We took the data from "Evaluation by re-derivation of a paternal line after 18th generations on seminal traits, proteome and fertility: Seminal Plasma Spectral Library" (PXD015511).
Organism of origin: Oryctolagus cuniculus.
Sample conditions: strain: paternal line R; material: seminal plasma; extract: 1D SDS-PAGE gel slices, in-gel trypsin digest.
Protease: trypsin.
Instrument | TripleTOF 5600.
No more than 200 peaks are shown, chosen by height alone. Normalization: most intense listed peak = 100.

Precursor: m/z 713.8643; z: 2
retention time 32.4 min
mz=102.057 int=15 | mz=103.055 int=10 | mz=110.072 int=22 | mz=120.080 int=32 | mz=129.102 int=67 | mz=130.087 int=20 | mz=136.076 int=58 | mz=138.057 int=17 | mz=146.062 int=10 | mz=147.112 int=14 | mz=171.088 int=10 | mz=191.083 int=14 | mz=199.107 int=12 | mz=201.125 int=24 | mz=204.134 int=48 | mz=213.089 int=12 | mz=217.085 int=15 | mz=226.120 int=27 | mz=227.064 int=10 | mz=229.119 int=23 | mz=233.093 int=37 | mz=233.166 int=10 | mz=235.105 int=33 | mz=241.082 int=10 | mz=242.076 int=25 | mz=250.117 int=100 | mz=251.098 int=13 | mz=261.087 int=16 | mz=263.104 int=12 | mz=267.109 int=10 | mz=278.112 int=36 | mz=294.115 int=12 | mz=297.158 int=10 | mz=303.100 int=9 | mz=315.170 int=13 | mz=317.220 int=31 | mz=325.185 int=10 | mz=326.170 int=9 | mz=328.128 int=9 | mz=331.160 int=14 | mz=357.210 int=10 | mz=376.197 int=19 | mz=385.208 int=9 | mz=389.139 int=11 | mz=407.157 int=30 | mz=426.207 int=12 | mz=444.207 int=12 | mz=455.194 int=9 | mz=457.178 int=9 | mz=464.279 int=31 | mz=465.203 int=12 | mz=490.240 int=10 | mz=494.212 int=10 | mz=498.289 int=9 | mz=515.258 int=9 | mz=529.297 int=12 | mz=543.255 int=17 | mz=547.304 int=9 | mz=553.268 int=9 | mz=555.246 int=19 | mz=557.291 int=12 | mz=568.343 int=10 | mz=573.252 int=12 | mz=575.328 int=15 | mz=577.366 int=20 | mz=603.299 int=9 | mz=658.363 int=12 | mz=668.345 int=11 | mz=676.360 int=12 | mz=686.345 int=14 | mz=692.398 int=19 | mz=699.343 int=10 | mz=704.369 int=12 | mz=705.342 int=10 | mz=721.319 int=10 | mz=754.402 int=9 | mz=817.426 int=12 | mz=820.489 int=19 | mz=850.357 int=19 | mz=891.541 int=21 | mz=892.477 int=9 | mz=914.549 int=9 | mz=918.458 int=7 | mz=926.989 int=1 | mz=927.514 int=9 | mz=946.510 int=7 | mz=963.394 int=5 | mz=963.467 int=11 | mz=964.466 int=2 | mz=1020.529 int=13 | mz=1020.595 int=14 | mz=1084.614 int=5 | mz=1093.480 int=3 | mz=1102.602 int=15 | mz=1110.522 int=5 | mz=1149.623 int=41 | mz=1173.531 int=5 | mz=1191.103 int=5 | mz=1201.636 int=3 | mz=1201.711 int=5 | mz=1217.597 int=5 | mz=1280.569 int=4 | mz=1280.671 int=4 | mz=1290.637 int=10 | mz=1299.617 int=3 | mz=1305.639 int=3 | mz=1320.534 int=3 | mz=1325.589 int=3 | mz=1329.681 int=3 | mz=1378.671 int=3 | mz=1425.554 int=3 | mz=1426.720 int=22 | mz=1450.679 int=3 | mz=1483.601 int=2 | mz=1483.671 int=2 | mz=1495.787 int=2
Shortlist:
#1 NYEEAKDLFLGK - 0.99
Formula: C65H99N15O21; Monoisotopic mass: 1425.7140 Da; Bonds covered: 10 of 11; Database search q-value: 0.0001; From protein: Albumin (ALB, P49065); Protein positions: 342-353; Order taken from the database: N1-Y2
Ion assignments:
- 120.080: F immonium
- 129.102: y1-H2O
- 130.087: y1-NH3
- 136.076: Y immonium
- 147.112: y1
- 204.134: y2
- 250.117: a2
- 261.087: b2-NH3
- 278.112: b2
- 317.220: y3
- 357.210: internal KDL
- 389.139: b3-H2O
- 407.157: b3
- 444.207: internal EAKD
- 464.279: y4
- 577.366: y5
- 603.299: b10-H2O^2
- 692.398: y6
- 705.342: parent-NH3^2
- 820.489: y7
- 850.357: b7
- 891.541: y8
- 1093.480: b9-NH3
- 1110.522: b9
- 1149.623: y10
- 1426.720: parent